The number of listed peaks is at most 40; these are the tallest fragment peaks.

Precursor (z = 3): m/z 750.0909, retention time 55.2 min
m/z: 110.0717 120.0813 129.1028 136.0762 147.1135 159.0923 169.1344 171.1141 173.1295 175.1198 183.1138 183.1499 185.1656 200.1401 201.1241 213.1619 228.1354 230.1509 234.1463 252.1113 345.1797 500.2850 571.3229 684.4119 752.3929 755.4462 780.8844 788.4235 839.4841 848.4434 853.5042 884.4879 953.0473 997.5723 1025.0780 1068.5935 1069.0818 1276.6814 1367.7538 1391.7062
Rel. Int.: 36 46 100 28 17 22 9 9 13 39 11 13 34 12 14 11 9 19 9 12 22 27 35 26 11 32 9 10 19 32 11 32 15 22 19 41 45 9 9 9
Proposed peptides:
#1 TKDPTPIKQELLEAIAPLDR (firm)
Modified residues: none
Molecular formula: C100H170N26O32
Calculated mass: 2247.2474 Da
Precursor mass error: +1.5 ppm
Intensity explained: 33%
Measured neutral mass: 2247.251 Da
Residues whose order the peaks leave open: T1-K2, P4-T5, P6-K8, Q9-L11, P17-D19
Labelled peaks:
y1 175.12
b2 230.15
b3 345.18
y4 500.29
y5 571.32
y6 684.41
y7 755.45
b15++ 839.48
y15++ 853.50
y8 884.49
y9 997.57
y12 1367.75

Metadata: The digestion used trypsin. Fragmented using HCD.